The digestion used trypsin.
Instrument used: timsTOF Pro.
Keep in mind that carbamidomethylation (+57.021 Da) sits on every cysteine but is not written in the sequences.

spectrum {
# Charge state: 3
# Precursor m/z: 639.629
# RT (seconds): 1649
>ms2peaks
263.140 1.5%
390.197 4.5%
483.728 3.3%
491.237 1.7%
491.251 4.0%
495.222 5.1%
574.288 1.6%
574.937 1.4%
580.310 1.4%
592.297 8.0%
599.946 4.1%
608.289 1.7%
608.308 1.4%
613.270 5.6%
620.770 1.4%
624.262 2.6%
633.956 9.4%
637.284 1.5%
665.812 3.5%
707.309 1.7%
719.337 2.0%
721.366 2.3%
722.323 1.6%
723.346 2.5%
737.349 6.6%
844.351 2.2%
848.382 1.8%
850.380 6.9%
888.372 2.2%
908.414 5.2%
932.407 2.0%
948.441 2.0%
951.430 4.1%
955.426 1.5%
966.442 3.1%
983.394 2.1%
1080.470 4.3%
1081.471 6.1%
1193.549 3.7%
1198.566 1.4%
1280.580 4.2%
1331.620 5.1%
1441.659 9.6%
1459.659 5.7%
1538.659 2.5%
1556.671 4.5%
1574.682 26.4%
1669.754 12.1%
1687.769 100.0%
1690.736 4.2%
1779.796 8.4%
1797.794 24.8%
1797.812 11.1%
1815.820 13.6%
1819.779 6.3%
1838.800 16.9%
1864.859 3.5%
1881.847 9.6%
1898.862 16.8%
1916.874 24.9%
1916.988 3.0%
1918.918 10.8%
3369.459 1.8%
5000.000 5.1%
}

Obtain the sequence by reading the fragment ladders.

From precursor m/z 639.629 and charge 3+, the neutral mass comes to 1915.865 Da.

The y ions, taken from the C-terminus, build up from water plus a proton (19.018):
y ion 390.197: +371.179 = a gap, left open
y ion 491.251: +101.054 = T
y ion 592.297: +101.046 = T
y ion 850.380: +258.083 = tentatively E + E
y ion 951.430: +101.050 = T
y ion 1080.470: +129.040 = E
y ion 1193.549: +113.079 = L/I
y ion 1459.659: +266.110 = a gap (could be E + H, in either order)
y ion 1574.682: +115.023 = D
y ion 1687.769: +113.087 = L/I
y ion 1815.820: +128.051 = Q
Final y -> MH+: 101.05 = T

Result: TQLD(266.110 Da)LET(258.083 Da)TT(371.179 Da), incomplete where a mass is shown. Read L as L or I.

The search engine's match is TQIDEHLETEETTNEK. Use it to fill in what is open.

Gap 266.110 -> EH (266.102)
Gap 258.083 -> EE (258.085)
Gap 371.179 -> NEK (371.180)
Its calculated mass is 1915.865 Da, and the precursor gives 1915.865.

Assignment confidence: almost certain, 99%
Peak assignments: y3 at 390.197 | b8++ at 483.728 | y4 at 491.251 | internal-IDEH at 495.222 | y5-H2O at 574.288 | y5 at 592.297 | p-NH3+++ at 633.956 | y11++ at 665.812 | b6-NH3 at 707.309 | y7 at 850.380 | y15++ at 908.414 | b8-H2O at 948.441 | y8 at 951.430 | b8 at 966.442 | y9 at 1080.470 | y10 at 1193.549 | y12-H2O at 1441.659 | y12 at 1459.659 | y13-H2O at 1556.671 | y13 at 1574.682 | y14-H2O at 1669.754 | y14 at 1687.769 | y15-H2O at 1797.812 | y15 at 1815.820 | p at 1916.874